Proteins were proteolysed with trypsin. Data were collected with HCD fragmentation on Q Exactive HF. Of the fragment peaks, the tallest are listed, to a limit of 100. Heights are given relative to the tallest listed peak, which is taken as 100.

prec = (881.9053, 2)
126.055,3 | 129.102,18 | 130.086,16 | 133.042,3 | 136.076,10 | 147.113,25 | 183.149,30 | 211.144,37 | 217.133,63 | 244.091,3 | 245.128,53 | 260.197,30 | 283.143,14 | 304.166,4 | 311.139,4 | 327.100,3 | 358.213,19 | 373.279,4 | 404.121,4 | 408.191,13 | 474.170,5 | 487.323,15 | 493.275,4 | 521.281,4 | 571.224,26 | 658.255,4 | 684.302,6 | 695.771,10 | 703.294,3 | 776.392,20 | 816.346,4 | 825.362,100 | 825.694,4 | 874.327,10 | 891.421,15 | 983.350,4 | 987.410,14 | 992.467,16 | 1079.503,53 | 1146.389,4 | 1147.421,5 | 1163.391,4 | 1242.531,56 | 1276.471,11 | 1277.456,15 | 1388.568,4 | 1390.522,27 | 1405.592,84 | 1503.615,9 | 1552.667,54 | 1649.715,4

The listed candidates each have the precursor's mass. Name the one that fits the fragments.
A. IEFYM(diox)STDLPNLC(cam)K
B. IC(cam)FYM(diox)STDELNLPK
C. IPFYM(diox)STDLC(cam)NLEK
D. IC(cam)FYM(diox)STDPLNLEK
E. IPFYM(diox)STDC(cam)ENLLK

Answer: E
Totals of matched b and y ions: 3 for A, 3 for B, 16 for C, 4 for D and 22 for E.

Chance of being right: 0.90
Labelled peaks:
y1-H2O+ 129.102
y1-NH3+ 130.086
C(cam) immonium 133.042
Y immonium 136.076
y1+ 147.113
a2+ 183.149
b2+ 211.144
internal PF-CO 217.133
internal EN 244.091
internal PF 245.128
y2+ 260.197
internal FY-CO 283.143
internal FY 311.139
internal YM(diox) 327.100
b3+ 358.213
y3+ 373.279
internal C(cam)EN 404.121
internal PFY 408.191
internal FYM(diox) 474.170
y4+ 487.323
b4+ 521.281
internal PFYM(diox) 571.224
internal PFYM(diox)S 658.255
b5+ 684.302
y11++ 703.294
y6+ 776.392
y13-H2O++ 816.346
y13++ 825.362
y7+ 891.421
b8+ 987.410
y8+ 992.467
y9+ 1079.503
y10+ 1242.531
b10+ 1276.471
y11-NH3+ 1388.568
b11+ 1390.522
y11+ 1405.592
b12+ 1503.615
y12+ 1552.667
y13+ 1649.715